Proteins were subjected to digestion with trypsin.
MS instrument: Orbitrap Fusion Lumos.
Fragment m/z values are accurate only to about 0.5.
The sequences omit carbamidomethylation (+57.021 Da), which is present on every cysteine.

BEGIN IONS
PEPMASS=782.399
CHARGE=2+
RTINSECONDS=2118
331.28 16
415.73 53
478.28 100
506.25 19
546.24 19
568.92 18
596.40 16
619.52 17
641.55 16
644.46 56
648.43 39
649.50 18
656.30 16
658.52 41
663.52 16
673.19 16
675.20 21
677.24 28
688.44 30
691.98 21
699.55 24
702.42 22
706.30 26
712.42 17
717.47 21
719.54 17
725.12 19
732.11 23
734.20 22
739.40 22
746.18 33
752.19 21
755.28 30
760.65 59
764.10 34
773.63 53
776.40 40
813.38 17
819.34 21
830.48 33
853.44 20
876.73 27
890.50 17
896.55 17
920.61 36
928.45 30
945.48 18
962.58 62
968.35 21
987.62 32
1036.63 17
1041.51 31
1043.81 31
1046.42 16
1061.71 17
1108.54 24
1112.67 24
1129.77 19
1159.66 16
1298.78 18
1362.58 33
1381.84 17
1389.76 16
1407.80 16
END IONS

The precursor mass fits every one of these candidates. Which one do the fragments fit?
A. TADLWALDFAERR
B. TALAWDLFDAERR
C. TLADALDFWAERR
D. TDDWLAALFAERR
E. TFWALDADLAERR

(E)
Totals of matched b and y ions: 4 for A, 4 for B, 5 for C, 6 for D and 13 for E.

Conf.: 99%
Fragment assignments: 331.28: y2 | 644.46: y5 | 830.48: y7 | 415.73: y7²⁺ | 945.48: y8 | 1129.77: y10 | 658.52: y11²⁺ | 732.11: y12²⁺ | 506.25: b4 | 619.52: b5 | 920.61: b8 | 1389.76: b12 | 1112.67: y10-NH3 | 1298.78: y11-NH3 | 478.28: a4 | 773.63: prec-H2O²⁺